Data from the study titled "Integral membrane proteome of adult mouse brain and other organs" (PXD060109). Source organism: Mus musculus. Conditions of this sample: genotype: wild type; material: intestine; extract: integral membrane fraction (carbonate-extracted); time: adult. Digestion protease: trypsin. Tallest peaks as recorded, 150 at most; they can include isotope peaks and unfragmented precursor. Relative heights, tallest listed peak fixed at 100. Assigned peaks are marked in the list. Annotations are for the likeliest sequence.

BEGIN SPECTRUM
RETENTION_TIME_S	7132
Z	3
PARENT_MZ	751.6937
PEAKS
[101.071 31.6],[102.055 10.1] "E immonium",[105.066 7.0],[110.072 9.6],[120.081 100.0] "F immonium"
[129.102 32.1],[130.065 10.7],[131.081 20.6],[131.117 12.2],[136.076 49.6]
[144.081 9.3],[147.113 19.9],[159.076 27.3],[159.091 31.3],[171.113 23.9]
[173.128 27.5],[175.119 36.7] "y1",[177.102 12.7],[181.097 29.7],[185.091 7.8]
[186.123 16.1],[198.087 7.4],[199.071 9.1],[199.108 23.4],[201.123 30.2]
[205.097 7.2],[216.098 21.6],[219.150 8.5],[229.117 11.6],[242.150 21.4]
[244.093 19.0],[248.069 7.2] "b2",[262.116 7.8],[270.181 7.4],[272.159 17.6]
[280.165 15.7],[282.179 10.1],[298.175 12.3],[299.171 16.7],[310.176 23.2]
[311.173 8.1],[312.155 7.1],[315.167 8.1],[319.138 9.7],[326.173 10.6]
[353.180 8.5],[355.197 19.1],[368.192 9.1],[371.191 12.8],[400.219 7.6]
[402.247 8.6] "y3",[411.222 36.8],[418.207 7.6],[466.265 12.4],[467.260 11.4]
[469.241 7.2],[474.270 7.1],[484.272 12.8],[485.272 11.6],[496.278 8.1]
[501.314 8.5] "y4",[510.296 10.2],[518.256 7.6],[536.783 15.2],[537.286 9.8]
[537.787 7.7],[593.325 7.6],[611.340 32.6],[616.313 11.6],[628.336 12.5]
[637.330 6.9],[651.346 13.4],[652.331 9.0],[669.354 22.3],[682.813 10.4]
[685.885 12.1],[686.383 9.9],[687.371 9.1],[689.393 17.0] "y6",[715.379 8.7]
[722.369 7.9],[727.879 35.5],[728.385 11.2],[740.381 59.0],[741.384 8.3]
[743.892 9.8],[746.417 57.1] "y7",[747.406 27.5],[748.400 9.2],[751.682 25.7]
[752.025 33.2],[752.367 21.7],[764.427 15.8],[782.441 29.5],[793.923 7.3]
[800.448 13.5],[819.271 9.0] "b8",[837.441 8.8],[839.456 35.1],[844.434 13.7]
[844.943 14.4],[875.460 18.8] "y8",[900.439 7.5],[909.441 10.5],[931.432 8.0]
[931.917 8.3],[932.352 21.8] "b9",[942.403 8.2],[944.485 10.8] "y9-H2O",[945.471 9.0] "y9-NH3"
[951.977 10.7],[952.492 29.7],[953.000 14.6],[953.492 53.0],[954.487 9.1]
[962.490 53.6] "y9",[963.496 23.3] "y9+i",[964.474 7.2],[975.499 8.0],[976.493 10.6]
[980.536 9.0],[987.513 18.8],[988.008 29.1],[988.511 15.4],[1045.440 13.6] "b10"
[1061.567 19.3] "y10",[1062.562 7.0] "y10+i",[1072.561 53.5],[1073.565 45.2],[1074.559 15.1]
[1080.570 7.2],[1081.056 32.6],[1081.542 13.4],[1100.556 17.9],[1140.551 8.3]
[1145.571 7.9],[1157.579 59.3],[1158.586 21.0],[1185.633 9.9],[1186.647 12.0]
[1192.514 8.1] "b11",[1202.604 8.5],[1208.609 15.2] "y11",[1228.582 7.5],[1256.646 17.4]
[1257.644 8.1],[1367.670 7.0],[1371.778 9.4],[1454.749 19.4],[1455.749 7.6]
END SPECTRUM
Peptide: SC(cam)GMNPDGIIFVSEGSTVNLR - 99%
Modifications: carbamidomethylation on C2
Theoretical neutral mass: 2252.0566 Da
Matched intensity: 18%
Cleavages seen: 12 of 20
Protein's organism: Mus musculus
Apparently also in the isolation window: LGQSVTTIPTVGFNVETVTYK, charge 3, m/z 752.07; its peaks: 147.11 y1, 171.11 b2, 299.17 b3, 310.18 y2, 411.22 y3, 485.27 b5, 510.30 y4, 611.34 y5, 687.37 b7, 740.38 y6, 800.45 b8, 839.46 y7, 953.49 y8, 1100.56 y9, 1157.58 y10, 1256.65 y11, 1454.75 y13